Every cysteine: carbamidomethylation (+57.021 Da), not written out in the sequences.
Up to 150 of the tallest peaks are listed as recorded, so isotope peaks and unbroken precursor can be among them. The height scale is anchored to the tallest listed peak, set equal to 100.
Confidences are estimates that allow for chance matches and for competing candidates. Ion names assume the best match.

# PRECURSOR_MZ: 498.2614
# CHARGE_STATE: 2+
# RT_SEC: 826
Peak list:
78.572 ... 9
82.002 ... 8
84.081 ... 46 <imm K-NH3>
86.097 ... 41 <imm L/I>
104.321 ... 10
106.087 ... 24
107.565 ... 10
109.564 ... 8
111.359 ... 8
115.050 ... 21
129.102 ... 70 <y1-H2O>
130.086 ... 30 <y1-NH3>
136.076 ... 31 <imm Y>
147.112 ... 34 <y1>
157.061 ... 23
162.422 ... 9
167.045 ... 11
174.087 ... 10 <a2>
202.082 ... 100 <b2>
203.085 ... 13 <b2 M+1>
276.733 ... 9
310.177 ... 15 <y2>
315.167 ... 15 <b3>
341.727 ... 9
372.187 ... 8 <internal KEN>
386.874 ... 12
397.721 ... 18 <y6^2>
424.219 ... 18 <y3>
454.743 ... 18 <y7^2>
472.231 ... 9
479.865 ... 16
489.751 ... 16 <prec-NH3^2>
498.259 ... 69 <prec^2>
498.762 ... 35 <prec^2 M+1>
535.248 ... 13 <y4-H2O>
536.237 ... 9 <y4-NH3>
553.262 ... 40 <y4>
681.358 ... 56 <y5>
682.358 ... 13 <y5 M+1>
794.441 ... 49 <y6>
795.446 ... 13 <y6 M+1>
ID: SNLKENYK
Confidence: 0.99
Also possible: none close
Mods: none
Formula: C43H70N12O15
Monoisotopic mass: 994.5084 Da
Precursor error: -0.1 ppm
Bonds covered: 7 of 7
From protein: Stage V sporulation protein AC (BATR1942_09990, A0ABM5LYG8)
Position in protein: 2-9
Precursor neutral mass: 994.508 Da
Order not fixed by the main ion series: none

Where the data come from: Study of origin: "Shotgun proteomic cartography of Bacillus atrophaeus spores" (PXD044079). In terms of species, the sample is from Bacillus atrophaeus ATCC 9372. The sample: strain: ATCC 9372; material: spores; extract: SDS-PAGE single band, trypsin digest. Proteolytic enzyme: trypsin. Mass spectrometer: Q Exactive HF.